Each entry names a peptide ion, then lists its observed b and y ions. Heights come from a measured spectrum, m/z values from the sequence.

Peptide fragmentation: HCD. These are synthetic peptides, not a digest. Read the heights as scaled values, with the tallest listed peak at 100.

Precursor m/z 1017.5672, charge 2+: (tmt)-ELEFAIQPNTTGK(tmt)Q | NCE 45
601.339/100 = b3
359.213/93 = b1
748.408/52 = b4
472.297/42 = b2
819.445/39 = b5
561.356/13 = y3
662.403/8 = y4
504.334/7 = y2
974.547/6 = y7
763.451/5 = y5
932.529/5 = b6
877.494/3 = y6
1060.588/2 = b7

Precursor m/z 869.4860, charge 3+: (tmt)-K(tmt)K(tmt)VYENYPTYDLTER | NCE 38
518.293/100 = y4
725.455/83 = b6^2+
175.119/63 = y1
806.987/45 = b7^2+
994.484/43 = y8
1045.082/39 = b11^2+
668.434/34 = b5^2+
522.381/19 = b3^2+
472.847/18 = b2^2+
603.913/18 = b4^2+
587.428/16 = b1
1157.547/14 = y9
1216.669/13 = b14^2+
1271.590/12 = y10
906.037/11 = b9^2+
633.320/9 = y5
405.209/8 = y3
897.431/8 = y7
1400.633/8 = y11
796.384/7 = y6
1563.696/7 = y12
304.162/5 = y2
1101.624/5 = b12^2+
497.746/4 = y8^2+
987.569/4 = b10^2+

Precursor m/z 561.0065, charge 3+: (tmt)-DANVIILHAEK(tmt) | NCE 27
576.355/100 = y3
357.211/79 = y4^2+
713.414/61 = y4
742.430/47 = b5
505.318/45 = y2
553.332/45 = b8^2+
855.514/44 = b6
968.598/38 = b7
588.851/34 = b9^2+
629.346/33 = b4
413.753/26 = y5^2+
376.276/16 = y1
826.498/14 = y5
470.295/11 = y6^2+
653.372/11 = b10^2+
530.277/7 = b3
939.582/5 = y6

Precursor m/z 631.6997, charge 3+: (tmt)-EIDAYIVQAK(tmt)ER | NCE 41
658.361/100 = b4
587.324/98 = b3
821.424/93 = b5
359.213/46 = b1
175.119/45 = y1
959.584/33 = y6
653.888/32 = y9^2+
860.515/29 = y5
934.508/29 = b6
331.213/23 = y3^2+
472.297/17 = b2
732.457/16 = y4
1072.668/16 = y7
767.943/15 = y11^2+
859.990/12 = b11^2+
711.401/10 = y10^2+
480.295/9 = y6^2+
1033.577/9 = b7
1235.731/9 = y8
536.837/7 = y7^2+
1421.795/7 = y10
618.369/6 = y8^2+
661.419/6 = y3
1306.768/6 = y9
304.162/5 = y2
366.732/5 = y4^2+
430.761/5 = y5^2+
795.469/3 = b10^2+
1161.635/3 = b8
1232.672/2 = b9
1534.879/2 = y11

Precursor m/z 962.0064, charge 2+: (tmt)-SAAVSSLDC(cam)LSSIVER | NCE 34
963.493/100 = y8
459.276/89 = b3
558.345/88 = b4
960.520/80 = b8
175.119/60 = y1
388.239/50 = b2
317.202/43 = b1
1365.668/43 = y12
645.377/31 = b5
732.409/24 = b6
1078.520/22 = y9
845.493/19 = b7
1278.636/18 = y11
690.378/14 = y6
1464.736/14 = y13
1120.551/13 = b9
403.230/12 = y3
1191.604/12 = y10
1233.635/12 = b10
304.162/9 = y2
603.346/9 = y5
1535.773/9 = y14
1320.667/7 = b11
1407.699/7 = b12
803.462/6 = y7
1606.811/6 = y15
1619.851/6 = b14
1748.894/6 = b15
516.314/5 = y4